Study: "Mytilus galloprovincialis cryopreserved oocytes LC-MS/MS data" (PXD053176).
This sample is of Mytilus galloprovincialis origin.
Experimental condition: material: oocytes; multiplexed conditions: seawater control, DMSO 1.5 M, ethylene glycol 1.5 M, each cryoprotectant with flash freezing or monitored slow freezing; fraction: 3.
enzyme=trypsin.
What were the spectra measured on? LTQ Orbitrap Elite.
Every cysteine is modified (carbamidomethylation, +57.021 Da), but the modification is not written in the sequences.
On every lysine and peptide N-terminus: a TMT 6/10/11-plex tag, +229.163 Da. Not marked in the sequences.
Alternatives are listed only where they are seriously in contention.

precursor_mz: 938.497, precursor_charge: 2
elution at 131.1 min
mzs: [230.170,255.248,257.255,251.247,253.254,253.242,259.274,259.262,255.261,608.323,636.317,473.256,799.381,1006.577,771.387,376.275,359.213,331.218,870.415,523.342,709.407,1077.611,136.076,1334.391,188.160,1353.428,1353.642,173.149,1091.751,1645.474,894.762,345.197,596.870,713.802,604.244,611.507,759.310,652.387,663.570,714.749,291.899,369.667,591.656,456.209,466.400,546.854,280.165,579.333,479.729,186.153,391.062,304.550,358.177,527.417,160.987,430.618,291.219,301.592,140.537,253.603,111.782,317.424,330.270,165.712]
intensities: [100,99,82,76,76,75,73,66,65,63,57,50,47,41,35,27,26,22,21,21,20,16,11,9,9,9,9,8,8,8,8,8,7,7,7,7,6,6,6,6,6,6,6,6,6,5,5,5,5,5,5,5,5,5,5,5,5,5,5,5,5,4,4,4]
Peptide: ENYYAPSLGEFK
Certainty: firm, 99%
Runners-up: -
Modifications: only the fixed ones
Formula: C82[13C]8H132N16[15N]2O25
Theoretical neutral mass: 1874.9820 Da
Explained intensity: 40%
Cleavages seen: 9 of 11
Ion assignments: cleaved tag = 230.170, a3 = 608.323, b3 = 636.317, b2 = 473.256, b4 = 799.381, y7 = 1006.577, a4 = 771.387, y1 = 376.275, b1 = 359.213, a1 = 331.218, b5 = 870.415, y2 = 523.342, y4 = 709.407, y8 = 1077.611, Imm-Y = 136.076, b10 = 1353.642, y3 = 652.387